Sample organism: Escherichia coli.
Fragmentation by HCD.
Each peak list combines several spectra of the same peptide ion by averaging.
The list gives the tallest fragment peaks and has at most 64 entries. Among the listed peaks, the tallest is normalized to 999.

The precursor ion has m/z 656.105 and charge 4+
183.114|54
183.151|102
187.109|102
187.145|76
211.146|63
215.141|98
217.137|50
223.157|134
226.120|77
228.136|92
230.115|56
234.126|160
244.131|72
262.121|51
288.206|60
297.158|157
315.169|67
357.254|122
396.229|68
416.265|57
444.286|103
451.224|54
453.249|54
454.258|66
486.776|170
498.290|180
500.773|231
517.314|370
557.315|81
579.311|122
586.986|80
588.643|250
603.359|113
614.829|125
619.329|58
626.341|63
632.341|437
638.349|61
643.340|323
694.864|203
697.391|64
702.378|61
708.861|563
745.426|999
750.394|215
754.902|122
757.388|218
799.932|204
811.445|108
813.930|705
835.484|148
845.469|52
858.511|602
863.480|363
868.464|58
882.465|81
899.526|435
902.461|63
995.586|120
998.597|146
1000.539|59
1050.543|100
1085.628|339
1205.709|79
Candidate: DVLREHIHIDGMPLHIIDTAGLR
Confidence in the match: firm, 99%
Modified residues: none
Chemical formula: C115H189N35O33S
Matched intensity: 66%
Bond coverage: 15 of 22
Protein's organism: Escherichia coli
Stretches of unproven order: D1-H6, A20-G21, L22-R23
Matched peaks:
- 183.151: internal-PL-CO
- 187.109: a2
- 211.146: internal-PL
- 230.115: internal-TAG
- 288.206: y2
- 416.265: y4
- 498.290: y9²⁺
- 500.773: b8²⁺
- 517.314: y5
- 557.315: b9²⁺
- 586.986: y16³⁺
- 588.643: b15³⁺
- 603.359: y11²⁺
- 614.829: b10²⁺
- 626.341: b16³⁺
- 632.341: y6
- 643.340: b11²⁺
- 697.391: y13²⁺
- 702.378: b18³⁺
- 708.861: b12²⁺
- 745.426: y7
- 750.394: b6
- 754.902: y14²⁺
- 757.388: b13²⁺
- 811.445: y15²⁺
- 813.930: b14²⁺
- 835.484: a7
- 845.469: b7-H2O
- 858.511: y8
- 863.480: b7
- 882.465: b15²⁺
- 1000.539: b8
- 1205.709: y11